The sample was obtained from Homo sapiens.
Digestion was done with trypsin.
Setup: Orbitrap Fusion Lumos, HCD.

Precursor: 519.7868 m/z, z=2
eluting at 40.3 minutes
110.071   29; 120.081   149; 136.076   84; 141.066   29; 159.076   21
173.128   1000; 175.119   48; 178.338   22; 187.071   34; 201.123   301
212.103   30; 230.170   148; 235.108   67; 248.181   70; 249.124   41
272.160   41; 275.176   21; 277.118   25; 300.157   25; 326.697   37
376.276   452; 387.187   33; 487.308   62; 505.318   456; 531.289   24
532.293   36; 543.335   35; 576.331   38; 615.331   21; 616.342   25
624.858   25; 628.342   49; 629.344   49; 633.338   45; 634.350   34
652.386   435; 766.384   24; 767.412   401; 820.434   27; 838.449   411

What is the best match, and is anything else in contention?
SLADFEK(tmt) (secure)

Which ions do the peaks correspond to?
120.081 imm F | 159.076 int. AD-CO | 173.128 a2 | 187.071 int. AD | 201.123 b2 | 230.170 whole tag | 249.124 int. FE-CO | 272.160 b3 | 277.118 int. FE | 300.157 int. LAD | 376.276 y1 | 387.187 b4 | 487.308 y2-H2O | 505.318 y2 | 652.386 y3 | 767.412 y4 | 820.434 y5-H2O | 838.449 y5